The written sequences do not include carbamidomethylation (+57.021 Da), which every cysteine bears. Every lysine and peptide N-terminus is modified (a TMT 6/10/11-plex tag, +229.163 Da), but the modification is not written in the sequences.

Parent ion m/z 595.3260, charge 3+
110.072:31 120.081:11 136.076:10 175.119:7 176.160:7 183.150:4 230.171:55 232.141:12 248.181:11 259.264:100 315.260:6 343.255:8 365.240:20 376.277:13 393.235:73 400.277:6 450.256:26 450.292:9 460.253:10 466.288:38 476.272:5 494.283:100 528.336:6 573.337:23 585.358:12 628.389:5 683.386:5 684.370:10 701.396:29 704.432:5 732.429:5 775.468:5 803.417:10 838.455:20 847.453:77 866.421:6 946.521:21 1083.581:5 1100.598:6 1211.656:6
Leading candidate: IGQGFDVHQLVEGR (near certain)
Elemental formula: C76[13C]4H127N22[15N]O23
Theoretical neutral mass: 1782.9580 Da
Error: -1.0 ppm
Share of listed intensity explained: 44%
Bond coverage: 12 of 13
Taxon: Bacillus subtilis
Neutral mass: 1782.956 Da
Order not shown by the fragments: V11-E12
Peaks accounted for:
b6: 847.453
cleaved tag: 230.171
H immonium: 110.072
y6: 701.396
y5: 573.337
b7: 946.521
y7: 838.455
b4: 585.358
y2: 232.141
F immonium: 120.081
y6-NH3: 684.370
y4: 460.253
b1: 343.255
y1: 175.119
b3: 528.336
b2: 400.277
a1: 315.260
b5: 732.429
y6-H2O: 683.386
a5: 704.432
b8: 1083.581

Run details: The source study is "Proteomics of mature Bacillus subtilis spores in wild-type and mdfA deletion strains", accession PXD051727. The sample derives from Bacillus subtilis PY79. The sample: strain: PY79; material: mature spores; extract: high pH reversed-phase peptide fraction; fraction: 5. Protease for the digest: trypsin. The spectra were recorded on Orbitrap Fusion.